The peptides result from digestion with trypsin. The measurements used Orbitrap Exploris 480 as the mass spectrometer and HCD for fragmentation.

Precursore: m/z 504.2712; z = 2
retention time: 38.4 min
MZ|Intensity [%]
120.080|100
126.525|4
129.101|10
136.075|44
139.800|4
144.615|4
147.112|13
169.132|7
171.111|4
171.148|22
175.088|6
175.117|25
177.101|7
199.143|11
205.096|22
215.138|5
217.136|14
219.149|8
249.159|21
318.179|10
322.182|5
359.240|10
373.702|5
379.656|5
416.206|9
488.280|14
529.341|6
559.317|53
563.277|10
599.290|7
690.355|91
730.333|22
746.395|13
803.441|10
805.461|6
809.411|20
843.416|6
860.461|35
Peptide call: FGIMAEALR 99%
Chemical formula: C45H74N12O12S
Explained intensity: 57%
Bond coverage: 7 of 8
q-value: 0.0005
Stretches of unproven order: A7-L8
Annotated peaks: 120.08 (immonium F), 171.11 (internal GI), 175.12 (y1), 177.10 (a2), 205.10 (b2), 318.18 (b3), 359.24 (y3), 488.28 (y4), 559.32 (y5), 690.36 (y6), 803.44 (y7), 860.46 (y8)